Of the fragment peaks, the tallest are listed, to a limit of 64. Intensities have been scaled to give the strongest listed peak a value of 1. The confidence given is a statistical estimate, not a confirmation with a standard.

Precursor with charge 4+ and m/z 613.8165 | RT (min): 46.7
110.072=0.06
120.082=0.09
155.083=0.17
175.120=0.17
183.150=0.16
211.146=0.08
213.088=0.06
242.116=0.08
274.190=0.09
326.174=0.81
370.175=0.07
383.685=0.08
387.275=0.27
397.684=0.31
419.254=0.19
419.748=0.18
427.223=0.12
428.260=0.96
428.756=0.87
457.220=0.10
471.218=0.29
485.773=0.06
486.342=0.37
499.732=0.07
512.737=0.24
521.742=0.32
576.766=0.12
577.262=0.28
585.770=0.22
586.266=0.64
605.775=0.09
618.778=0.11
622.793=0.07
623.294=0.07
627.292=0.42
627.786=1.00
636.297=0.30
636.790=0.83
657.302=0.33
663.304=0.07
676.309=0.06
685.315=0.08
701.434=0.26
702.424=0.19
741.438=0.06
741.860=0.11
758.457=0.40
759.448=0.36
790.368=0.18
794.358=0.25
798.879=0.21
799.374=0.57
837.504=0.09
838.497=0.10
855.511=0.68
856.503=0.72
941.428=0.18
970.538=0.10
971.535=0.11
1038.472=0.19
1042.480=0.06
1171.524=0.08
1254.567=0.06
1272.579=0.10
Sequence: RGEQADHFTQ[+0.9840]TPLDPGSQVLVR
Certainty: near certain, 99%
PTMs: deamidation on Q10; Molecular formula: C105H166N32O36; Precursor error: +9.2 ppm; Explained intensity: 73%; Bonds covered: 15 of 21; Protein: Alanyl-tRNA editing protein Aarsd1 (AARSD1, Q9BTE6); Protein's organism: Homo sapiens
Peak assignments:
ion	m/z
imm H	110.072
imm F	120.082
internal-PG	155.083
y1	175.120
internal-PL-CO	183.150
internal-PL	211.146
internal-DP	213.088
internal-PGS	242.116
y2	274.190
internal-PLD	326.174
internal-PGSQ	370.175
y3	387.275
b7++	397.684
y8-H2O++	419.254
y8-NH3++	419.748
internal-TPLD	427.223
y8++	428.260
b8++	471.218
y9++	485.773
y4	486.342
b9-H2O++	512.737
b9++	521.742
b10-H2O++	577.262
b10++	586.266
b11-H2O++	627.786
b11++	636.790
b6	657.302
b12-H2O++	676.309
b12++	685.315
y6	701.434
y7-NH3	741.438
b13++	741.860
y7	758.457
b14-H2O++	790.368
b7	794.358
b14++	799.374
y8-H2O	837.504
y8	855.511
b8	941.428
y9	970.538
y9 isotope	971.535
b9	1042.480
b10	1171.524
b11-H2O	1254.567
b11	1272.579

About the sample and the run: Organism(s): Homo sapiens. The digesting enzyme was trypsin. Fragmentation by HCD.